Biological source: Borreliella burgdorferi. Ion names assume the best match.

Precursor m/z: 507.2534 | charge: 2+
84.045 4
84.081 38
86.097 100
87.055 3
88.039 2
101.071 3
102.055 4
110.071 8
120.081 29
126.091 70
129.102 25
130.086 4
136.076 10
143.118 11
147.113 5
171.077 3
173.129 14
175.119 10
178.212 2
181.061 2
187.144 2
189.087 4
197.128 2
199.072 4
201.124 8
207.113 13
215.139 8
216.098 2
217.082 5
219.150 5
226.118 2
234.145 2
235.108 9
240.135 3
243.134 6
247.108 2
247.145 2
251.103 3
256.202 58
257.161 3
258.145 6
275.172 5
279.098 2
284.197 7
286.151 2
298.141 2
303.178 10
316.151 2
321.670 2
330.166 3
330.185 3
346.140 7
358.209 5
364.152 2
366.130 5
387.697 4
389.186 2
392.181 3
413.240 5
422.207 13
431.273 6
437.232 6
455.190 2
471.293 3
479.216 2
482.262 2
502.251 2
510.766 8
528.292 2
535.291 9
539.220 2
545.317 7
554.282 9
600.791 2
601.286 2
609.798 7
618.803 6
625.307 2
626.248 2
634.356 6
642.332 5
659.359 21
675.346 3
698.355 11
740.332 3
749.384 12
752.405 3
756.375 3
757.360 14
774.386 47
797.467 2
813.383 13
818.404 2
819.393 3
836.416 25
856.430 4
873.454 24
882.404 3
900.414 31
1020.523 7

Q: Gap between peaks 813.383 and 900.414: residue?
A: Observed difference: 87.031. Matching residue: serine (S). Residue mass: 87.032.

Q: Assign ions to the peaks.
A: 84.045 imm. Q-NH3, 84.081 imm. K-NH3, 86.097 imm. L/I, 88.039 imm. D, 101.071 imm. Q, 129.102 y1-H2O, 130.086 y1-NH3, 136.076 imm. Y, 147.113 y1, 173.129 a2, 201.124 b2, 257.161 y2-H2O, 258.145 y2-NH3, 275.172 y2, 298.141 b3-H2O, 316.151 b3, 358.209 y3-CH4SO, 366.130 internal SDY, 389.186 internal LM(+15.99)Q, 392.181 internal DYL, 422.207 y3, 471.293 y4-CH4SO, 479.216 b4, 535.291 y4, 539.220 internal DYLM(+15.99), 634.356 y5-CH4SO, 675.346 b6-CH4SO, 698.355 y5, 749.384 y6-CH4SO, 813.383 y6, 836.416 y7-CH4SO, 882.404 y7-H2O, 900.414 y7

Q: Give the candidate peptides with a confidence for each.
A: ISDYLM(+15.99)QK [99%]

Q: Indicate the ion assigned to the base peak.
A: The peak at m/z 86.097 is assigned to imm. L/I, which represents the immonium ion of leucine or isoleucine.